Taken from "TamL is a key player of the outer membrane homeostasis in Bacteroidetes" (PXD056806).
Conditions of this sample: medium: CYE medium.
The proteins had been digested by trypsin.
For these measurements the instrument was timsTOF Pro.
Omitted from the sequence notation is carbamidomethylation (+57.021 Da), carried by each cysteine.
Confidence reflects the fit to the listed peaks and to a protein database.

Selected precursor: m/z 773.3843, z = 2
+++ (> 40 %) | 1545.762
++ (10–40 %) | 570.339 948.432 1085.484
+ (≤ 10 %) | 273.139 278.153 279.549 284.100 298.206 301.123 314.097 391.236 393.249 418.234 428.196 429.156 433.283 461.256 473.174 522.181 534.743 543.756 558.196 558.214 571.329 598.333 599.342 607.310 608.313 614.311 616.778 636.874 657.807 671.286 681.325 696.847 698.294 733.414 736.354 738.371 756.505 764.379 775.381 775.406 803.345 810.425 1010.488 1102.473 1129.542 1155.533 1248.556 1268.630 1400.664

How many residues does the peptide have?
13 residues.

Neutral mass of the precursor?
By the relation M = (m/z − 1.00728) × 2, M is 1544.754 Da.

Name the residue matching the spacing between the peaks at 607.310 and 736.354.
Gap: 129.044 | Match: glutamate (E) | Residue mass: 129.043

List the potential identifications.
AILYHPDESEIMK (99%)

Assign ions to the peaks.
y2 +MK 278.153, y3 +I 391.236, y5 +SE 607.310, y6 +E 736.354, y8 +PD 948.432, y9 +H 1085.484, y10 +Y 1248.556, y11²⁺ +L 681.325, b5 598.333, b7 +PD 810.425, b10 +ESE 1155.533, b11 +I 1268.630, y9-NH3²⁺ 534.743, a5 570.339, prec-H2O²⁺ 764.379, prec 1545.762, int. PDESEI 671.286

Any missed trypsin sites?
None were missed.

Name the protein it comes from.
8-oxo-dGTP pyrophosphatase MutT, NUDIX family (SAMN05444388_105352, A0A1M5PFA8), residues 48 to 60.

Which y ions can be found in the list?
y2, y3, y5, y6, y8, y9, y10 and y11.

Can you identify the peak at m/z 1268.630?
m/z 1268.630 is identified as b11, representing the first 11 residues (AILYHPDESEI), charge 1+.